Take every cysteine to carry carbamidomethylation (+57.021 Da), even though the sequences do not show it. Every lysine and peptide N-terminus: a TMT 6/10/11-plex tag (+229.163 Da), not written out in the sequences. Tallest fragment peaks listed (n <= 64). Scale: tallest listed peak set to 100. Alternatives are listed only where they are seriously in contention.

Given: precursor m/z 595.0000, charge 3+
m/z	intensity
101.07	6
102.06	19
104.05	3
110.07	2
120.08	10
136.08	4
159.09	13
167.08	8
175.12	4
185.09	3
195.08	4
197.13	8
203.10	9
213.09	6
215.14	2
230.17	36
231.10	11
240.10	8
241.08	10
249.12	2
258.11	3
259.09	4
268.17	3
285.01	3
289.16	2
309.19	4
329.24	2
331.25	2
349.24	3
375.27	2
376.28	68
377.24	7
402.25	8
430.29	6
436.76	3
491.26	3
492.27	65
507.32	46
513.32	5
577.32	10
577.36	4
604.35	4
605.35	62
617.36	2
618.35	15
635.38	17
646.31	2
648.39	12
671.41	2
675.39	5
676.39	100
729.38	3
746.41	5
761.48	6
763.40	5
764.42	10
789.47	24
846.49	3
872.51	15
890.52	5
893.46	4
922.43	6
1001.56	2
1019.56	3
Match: FDLALTEEQMK
How sure: near certain, 99%
Close rivals: nothing close
Formula: C74[13C]8H133N15[15N]2O24S | Error: +8.0 ppm | Backbone bonds with an ion: 10 of 10 | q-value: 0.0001 | From protein: Large ribosomal subunit protein bL19m (Mrpl19, Q9D338) | Neutral mass: 1781.978 Da
Fragment assignments: 676.39 b4 | 376.28 y1 | 492.27 b2 | 605.35 b3 | 507.32 y2 | 230.17 cleaved tag | 789.47 b5 | 102.06 immonium E | 635.38 y3 | 872.51 b6-H2O | 618.35 y3-NH3 | 648.39 a4 | 231.10 internal TE | 120.08 immonium F | 241.08 internal EE-H2O | 764.42 y4 | 203.10 internal TE-CO | 197.13 internal LT-H2O | 240.10 internal EQ-H2O | 377.24 b1 | 213.09 internal TE-H2O | 761.48 a5 | 101.07 immonium Q | 890.52 b6 | 746.41 y4-H2O | 893.46 y5 | 259.09 internal EE | 577.36 a3 | 349.24 a1 | 258.11 internal EQ | 1019.56 b7 | 104.05 immonium M | 617.36 y3-H2O | 1001.56 b7-H2O | 215.14 internal LT
Probable second peptide in the scan: VTM[Oxidation]WVFEEDIGGR, 3+, precursor 595.30. Ions: 175.12 y1 | 289.16 y3 | 402.25 y4 | 430.29 b2 | 646.31 y6 | 763.40 b4 | 922.43 y8

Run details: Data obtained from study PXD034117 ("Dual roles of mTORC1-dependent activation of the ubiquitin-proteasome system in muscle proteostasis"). The sample derives from Mus musculus. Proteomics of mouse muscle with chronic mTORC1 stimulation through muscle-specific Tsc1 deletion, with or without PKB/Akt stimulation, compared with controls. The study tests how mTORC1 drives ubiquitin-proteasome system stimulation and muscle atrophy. Proteolysis was carried out with trypsin. These spectra were measured on Q Exactive HF.